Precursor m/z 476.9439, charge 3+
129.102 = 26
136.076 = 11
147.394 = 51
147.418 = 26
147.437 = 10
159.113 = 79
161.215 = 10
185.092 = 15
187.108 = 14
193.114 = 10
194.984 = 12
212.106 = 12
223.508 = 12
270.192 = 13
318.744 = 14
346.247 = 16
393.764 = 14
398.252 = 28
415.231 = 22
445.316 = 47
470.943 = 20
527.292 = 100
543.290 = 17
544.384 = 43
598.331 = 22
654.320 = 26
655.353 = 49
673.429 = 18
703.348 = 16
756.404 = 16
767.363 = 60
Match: RIQEAGTEVVKAK, confident
PTMs: none | Elemental formula: C61H109N19O20 | Error: +0.2 ppm | Matched intensity: 48% | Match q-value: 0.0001 | Precursor neutral mass: 1427.810 Da
Peak assignments: {"527.292": "b4", "655.353": "b6", "445.316": "y4", "544.384": "y5", "398.252": "b3", "129.102": "y1-H2O", "598.331": "b5", "470.943": "parent-H2O³⁺", "673.429": "y6", "346.247": "y3", "756.404": "b7", "270.192": "b2"}

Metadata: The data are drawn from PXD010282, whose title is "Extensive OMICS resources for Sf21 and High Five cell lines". The study covers Spodoptera frugiperda and Trichoplusia ni. Sample details: strain: High Five; material: cells; extract: tryptic peptides, high pH reversed-phase prefractionated; method: MaxQuant Andromeda peak list, HCD FTMS. Enzymatic digestion was performed using trypsin. Fragments with a clear isotope pattern were recalculated as singly charged ions.